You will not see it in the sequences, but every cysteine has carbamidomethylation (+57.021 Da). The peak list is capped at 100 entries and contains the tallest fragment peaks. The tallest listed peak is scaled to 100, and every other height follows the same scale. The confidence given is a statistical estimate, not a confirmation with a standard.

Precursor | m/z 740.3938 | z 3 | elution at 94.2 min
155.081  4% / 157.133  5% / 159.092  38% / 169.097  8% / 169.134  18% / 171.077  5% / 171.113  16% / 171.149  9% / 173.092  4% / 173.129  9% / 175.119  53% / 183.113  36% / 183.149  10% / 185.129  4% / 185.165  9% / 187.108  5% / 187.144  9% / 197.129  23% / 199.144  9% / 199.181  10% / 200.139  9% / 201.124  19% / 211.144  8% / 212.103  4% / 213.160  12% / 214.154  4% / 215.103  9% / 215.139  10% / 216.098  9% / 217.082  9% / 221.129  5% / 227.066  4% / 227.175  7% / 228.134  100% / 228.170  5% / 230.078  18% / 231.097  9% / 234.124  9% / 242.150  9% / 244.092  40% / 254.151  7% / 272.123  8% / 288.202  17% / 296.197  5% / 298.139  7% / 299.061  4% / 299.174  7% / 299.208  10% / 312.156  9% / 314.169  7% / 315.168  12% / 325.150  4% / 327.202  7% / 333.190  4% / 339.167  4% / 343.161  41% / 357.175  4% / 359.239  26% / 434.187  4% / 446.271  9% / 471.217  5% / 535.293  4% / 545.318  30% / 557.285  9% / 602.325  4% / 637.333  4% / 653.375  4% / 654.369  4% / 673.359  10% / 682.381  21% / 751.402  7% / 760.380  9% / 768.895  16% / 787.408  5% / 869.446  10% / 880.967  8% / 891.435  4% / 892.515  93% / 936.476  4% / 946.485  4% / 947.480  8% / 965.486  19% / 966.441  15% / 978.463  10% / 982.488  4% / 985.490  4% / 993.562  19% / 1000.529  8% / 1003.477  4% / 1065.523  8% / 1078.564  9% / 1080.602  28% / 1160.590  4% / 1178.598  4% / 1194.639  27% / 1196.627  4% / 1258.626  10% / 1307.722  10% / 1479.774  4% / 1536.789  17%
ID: GAVVDQLGGDLNSTPLHWAIR
Posterior probability: 0.99
Modifications: none | Calculated monoisotopic mass: 2218.1495 Da | Precursor mass error: +4.5 ppm | Explained intensity: 62% | Bond coverage: 14 of 20 | Protein: Palmitoyltransferase ZDHHC13 (ZDHHC13, Q8IUH4) | Residues: 105-125 | Organism: Homo sapiens | Measured neutral mass: 2218.160 Da | Order not shown by the fragments: G1-V3, D5-L7, G9-D10, P15-L16
Matched peaks: 157.133 int(AI-CO); 159.092 Imm-W; 171.113 int(AV); 171.149 int(VV-CO); 175.119 y1; 183.149 int(PL-CO); 185.129 int(AI); 187.108 int(VD-CO); 199.144 int(VV); 200.139 a3; 211.144 int(PL); 214.154 int(QL-CO); 215.103 int(VD); 216.098 int(DQ-CO); 228.134 b3; 230.078 int(GGD); 242.150 int(QL); 244.092 int(DQ); 288.202 y2; 299.174 int(QLG); 299.208 a4; 314.169 int(VVD); 315.168 int(LNS); 327.202 b4; 343.161 int(VDQ); 357.175 int(DQL); 359.239 y3; 545.318 y4; 654.369 y11^2; 682.381 y5; 760.380 y14-NH3^2; 768.895 y14^2; 880.967 y16-NH3^2; 892.515 y7; 993.562 y8; 1080.602 y9; 1194.639 y10; 1307.722 y11; 1479.774 y13; 1536.789 y14

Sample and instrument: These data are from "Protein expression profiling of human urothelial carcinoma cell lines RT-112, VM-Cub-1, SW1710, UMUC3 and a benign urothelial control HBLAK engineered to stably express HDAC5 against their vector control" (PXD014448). Sample origin: Homo sapiens. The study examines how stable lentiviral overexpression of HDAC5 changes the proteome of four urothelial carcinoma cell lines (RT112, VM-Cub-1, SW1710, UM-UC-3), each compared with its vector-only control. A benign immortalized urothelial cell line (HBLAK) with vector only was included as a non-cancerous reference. Sample details: strain: RT-112; material: cultured cells; genotype: empty vector control; health: urothelial carcinoma; medium: DMEM GlutaMAX with 10% fetal calf serum. Enzymatic digestion was performed using trypsin. Spectra were acquired by HCD fragmentation; the instrument was Q Exactive.